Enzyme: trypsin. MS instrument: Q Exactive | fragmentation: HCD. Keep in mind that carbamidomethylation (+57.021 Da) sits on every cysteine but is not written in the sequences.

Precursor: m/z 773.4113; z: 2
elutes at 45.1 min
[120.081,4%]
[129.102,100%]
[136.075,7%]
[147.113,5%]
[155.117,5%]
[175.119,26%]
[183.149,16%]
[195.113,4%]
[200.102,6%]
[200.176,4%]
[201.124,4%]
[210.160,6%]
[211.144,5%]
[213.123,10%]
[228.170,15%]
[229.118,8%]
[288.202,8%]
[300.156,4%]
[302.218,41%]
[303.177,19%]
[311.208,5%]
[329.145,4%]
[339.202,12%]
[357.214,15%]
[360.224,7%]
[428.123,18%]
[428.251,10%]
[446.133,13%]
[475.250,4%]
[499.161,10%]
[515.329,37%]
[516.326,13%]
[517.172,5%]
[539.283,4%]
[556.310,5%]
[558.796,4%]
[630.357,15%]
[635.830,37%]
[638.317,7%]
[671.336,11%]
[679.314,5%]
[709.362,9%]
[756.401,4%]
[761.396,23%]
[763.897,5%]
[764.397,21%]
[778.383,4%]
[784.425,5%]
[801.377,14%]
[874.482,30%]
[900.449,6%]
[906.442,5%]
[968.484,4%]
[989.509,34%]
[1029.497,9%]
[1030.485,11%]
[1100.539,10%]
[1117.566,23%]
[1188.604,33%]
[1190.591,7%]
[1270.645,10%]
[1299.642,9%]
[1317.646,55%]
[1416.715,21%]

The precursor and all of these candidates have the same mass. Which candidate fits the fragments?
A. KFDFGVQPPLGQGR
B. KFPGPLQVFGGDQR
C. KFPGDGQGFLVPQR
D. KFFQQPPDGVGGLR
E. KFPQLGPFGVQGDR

B, sequence KFPGPLQVFGGDQR. Series b and y, matched ions: 4 for A, 9 for B, 6 for C, 5 for D and 5 for E.

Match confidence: 0.99
Fragment ions: 635.83 is y12++; 175.12 is y1; 303.18 is y2; 1270.65 is y12; 709.36 is y13++; 679.31 is y6; 906.44 is y8; 120.08 is immonium F; 778.38 is y7; 558.80 is y10++